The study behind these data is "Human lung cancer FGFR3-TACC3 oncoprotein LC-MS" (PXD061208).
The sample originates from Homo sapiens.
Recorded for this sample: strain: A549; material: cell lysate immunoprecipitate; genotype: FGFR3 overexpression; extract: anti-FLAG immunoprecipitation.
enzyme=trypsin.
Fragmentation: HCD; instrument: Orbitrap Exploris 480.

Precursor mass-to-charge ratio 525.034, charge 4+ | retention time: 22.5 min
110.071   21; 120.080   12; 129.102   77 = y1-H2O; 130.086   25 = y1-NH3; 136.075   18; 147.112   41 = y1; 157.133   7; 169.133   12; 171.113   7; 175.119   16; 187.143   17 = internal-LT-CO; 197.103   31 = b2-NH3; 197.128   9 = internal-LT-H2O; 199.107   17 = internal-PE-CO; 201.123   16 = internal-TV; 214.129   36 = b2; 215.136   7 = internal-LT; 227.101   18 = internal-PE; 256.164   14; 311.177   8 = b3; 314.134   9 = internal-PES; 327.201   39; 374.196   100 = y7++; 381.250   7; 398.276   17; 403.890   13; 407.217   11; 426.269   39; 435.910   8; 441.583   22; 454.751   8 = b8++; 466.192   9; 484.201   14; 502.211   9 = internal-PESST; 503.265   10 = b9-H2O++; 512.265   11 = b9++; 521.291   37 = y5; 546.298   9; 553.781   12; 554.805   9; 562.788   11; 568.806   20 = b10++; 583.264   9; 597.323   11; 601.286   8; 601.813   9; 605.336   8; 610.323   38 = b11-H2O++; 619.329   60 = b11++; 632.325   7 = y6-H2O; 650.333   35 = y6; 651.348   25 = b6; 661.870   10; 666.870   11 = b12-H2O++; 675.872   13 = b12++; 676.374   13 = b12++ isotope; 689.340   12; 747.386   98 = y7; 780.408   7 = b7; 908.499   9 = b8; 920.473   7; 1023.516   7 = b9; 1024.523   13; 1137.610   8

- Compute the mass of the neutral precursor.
  Using (m/z − 1.00728) × 4, the mass is 2096.107 Da.

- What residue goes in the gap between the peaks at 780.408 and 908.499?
  They sit 128.091 apart, and that matches lysine (K) (residue mass 128.095).

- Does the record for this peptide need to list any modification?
  The answer is no.

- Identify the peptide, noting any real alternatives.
  GRPPKDEKDLTIPESSTVK
Estimated confidence: very high

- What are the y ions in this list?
  y1, y5, y6 and y7.